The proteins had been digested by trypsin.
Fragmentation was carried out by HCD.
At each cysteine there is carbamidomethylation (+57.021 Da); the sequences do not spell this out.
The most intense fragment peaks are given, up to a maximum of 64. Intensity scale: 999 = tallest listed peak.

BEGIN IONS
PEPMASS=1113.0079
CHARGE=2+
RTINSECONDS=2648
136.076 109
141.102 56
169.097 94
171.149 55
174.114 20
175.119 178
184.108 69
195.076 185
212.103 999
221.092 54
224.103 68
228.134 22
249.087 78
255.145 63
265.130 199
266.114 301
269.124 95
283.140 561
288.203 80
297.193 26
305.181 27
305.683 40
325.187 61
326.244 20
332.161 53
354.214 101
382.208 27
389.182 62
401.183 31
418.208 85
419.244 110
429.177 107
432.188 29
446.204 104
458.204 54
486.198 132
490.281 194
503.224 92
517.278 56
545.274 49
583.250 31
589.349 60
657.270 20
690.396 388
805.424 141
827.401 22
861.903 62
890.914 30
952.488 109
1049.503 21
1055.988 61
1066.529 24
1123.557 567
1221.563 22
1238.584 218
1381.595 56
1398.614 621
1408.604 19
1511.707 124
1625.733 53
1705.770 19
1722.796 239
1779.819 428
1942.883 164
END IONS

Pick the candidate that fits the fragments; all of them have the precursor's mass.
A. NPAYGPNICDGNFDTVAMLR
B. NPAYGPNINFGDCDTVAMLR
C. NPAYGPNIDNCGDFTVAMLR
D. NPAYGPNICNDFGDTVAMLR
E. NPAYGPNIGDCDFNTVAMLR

A, sequence NPAYGPNICDGNFDTVAMLR. Matched b and y ions stand at 24 for A, 20 for B, 20 for C, 21 for D and 20 for E.

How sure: almost certain
Identified fragments: y1 = 175.12 | y2 = 288.20 | y3 = 419.24 | y4 = 490.28 | y5 = 589.35 | y6 = 690.40 | y7 = 805.42 | y8 = 952.49 | y9 = 1066.53 | y10 = 1123.56 | y11 = 1238.58 | y12 = 1398.61 | y13 = 1511.71 | y14 = 1625.73 | y15 = 1722.80 | y15^2 = 861.90 | y16 = 1779.82 | y17 = 1942.88 | y19^2 = 1055.99 | b2 = 212.10 | b3 = 283.14 | b4 = 446.20 | b5 = 503.22 | b8 = 827.40 | y9-NH3 = 1049.50 | y11-NH3 = 1221.56 | y12-NH3 = 1381.60 | y15-NH3 = 1705.77 | b2-NH3 = 195.08 | b3-H2O = 265.13 | b3-NH3 = 266.11 | b4-NH3 = 429.18 | b5-NH3 = 486.20 | b6-NH3 = 583.25 | a2 = 184.11 | a3 = 255.15 | a4 = 418.21 | internal-PA-CO = 141.10 | internal-PA = 169.10 | internal-YG = 221.09 | internal-NI = 228.13 | internal-GPN = 269.12 | internal-PNI = 325.19 | internal-PAY = 332.16 | internal-GPNI = 382.21 | internal-PAYG = 389.18 | internal-YGPN = 432.19 | internal-PNICDG = 657.27 | imm Y = 136.08